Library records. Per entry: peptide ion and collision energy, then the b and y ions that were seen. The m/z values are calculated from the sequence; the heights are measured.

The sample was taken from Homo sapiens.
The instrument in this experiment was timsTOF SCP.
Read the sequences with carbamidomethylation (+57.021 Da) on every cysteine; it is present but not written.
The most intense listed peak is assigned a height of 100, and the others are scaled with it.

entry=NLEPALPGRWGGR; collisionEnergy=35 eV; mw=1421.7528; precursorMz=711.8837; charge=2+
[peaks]
    peak 357.18 I=60 (b3)
    peak 454.23 I=63 (b4)
    peak 475.24 I=100 (y4)
    peak 525.27 I=84 (b5)
    peak 735.40 I=55 (b7)
    peak 785.42 I=58 (y7)
    peak 792.43 I=76 (b8)
    peak 1066.59 I=34 (y10)

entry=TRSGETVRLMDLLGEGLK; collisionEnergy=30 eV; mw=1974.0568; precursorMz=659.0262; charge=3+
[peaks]
    peak 531.25 I=57 (b5)
    peak 544.80 I=100 (y10++)
    peak 722.91 I=77 (y13++)
    peak 729.45 I=72 (y7)
    peak 765.41 I=68 (b14++)
    peak 815.95 I=7 (y15++)
    peak 829.93 I=97 (b15++)
    peak 844.48 I=29 (y8)
    peak 858.44 I=43 (b16++)
    peak 859.46 I=70 (y16++)
    peak 914.98 I=55 (b17++)

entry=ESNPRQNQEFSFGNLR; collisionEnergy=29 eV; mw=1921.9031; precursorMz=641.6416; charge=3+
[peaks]
    peak 402.25 I=52 (y3)
    peak 459.27 I=57 (y4)
    peak 477.72 I=100 (b8++)
    peak 606.34 I=46 (y5)
    peak 659.29 I=39 (b11++)
    peak 693.37 I=66 (y6)
    peak 826.38 I=45 (b7)
    peak 840.44 I=80 (y7)
    peak 897.44 I=54 (y15++)
    peak 969.48 I=66 (y8)

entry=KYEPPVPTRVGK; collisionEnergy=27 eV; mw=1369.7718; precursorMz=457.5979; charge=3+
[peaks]
    peak 292.17 I=6 (b2)
    peak 329.21 I=15 (y6++)
    peak 421.21 I=21 (b3)
    peak 427.27 I=5 (y8++)
    peak 459.30 I=6 (y4)
    peak 475.79 I=9 (y9++)
    peak 518.26 I=53 (b4)
    peak 534.80 I=3 (b9++)
    peak 560.35 I=10 (y5)
    peak 584.33 I=3 (b10++)
    peak 615.31 I=7 (b5)
    peak 621.85 I=3 (y11++)
    peak 657.40 I=100 (y6)
    peak 714.38 I=10 (b6)
    peak 756.47 I=6 (y7)
    peak 853.53 I=3 (y8)
    peak 950.58 I=2 (y9)

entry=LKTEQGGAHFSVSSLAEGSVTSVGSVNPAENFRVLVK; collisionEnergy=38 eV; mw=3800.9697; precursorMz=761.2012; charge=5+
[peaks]
    peak 461.74 I=78 (b9++)
    peak 586.84 I=85 (y10++)
    peak 600.34 I=43 (b5)
    peak 614.43 I=62 (y5)
    peak 643.86 I=47 (y11++)
    peak 671.84 I=46 (b13++)
    peak 736.91 I=65 (y13++)
    peak 765.43 I=77 (y14++)
    peak 771.90 I=64 (b15++)
    peak 807.42 I=70 (b16++)
    peak 814.96 I=62 (y15++)
    peak 858.48 I=65 (y16++)
    peak 871.94 I=100 (b17++)
    peak 900.45 I=65 (b18++)
    peak 909.00 I=67 (y17++)
    peak 943.97 I=52 (b19++)
    peak 958.53 I=78 (y18++)
    peak 993.50 I=51 (b20++)

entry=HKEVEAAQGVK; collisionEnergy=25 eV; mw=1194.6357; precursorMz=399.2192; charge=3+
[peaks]
    peak 303.20 I=83 (y3)
    peak 347.68 I=100 (b6++)
    peak 383.20 I=51 (b7++)
    peak 395.20 I=69 (b3)
    peak 431.26 I=73 (y4)
    peak 494.27 I=41 (b4)
    peak 502.30 I=60 (y5)
    peak 573.34 I=55 (y6)
    peak 623.31 I=54 (b5)
    peak 694.35 I=64 (b6)
    peak 702.38 I=83 (y7)
    peak 765.39 I=60 (b7)
    peak 801.45 I=44 (y8)
    peak 950.47 I=43 (b9)